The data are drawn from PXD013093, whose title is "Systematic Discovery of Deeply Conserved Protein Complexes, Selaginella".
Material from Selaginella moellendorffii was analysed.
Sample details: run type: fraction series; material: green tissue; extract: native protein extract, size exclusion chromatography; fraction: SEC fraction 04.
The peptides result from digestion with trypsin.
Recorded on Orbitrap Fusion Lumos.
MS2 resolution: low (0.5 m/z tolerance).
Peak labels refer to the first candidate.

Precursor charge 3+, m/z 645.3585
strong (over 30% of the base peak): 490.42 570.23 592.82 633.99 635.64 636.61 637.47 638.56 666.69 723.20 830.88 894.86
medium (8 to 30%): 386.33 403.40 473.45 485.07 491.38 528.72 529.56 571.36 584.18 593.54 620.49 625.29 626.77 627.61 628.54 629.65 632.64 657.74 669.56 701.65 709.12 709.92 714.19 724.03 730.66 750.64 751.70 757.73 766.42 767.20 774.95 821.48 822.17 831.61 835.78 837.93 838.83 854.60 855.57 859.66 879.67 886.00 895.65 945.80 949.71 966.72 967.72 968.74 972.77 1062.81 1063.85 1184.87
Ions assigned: [(637.47, "y5"), (490.42, "y4"), (894.86, "b16^2+"), (723.20, "b13^2+"), (638.56, "y5 isotope"), (830.88, "b15^2+"), (592.82, "b11^2+"), (750.64, "y6"), (966.72, "y8"), (855.57, "b8"), (714.19, "b13-H2O^2+"), (967.72, "y8 isotope"), (751.70, "y6 isotope"), (491.38, "y4 isotope"), (528.72, "b10^2+"), (757.73, "b14-H2O^2+"), (403.40, "y3"), (879.67, "y7"), (485.07, "b9^2+"), (669.56, "b6"), (1184.87, "b11"), (386.33, "y3-NH3")]
Candidate sequences: {"VKEQAISVLSELFSQQK": "99%"}
Mods: none
Share of listed intensity explained: 45%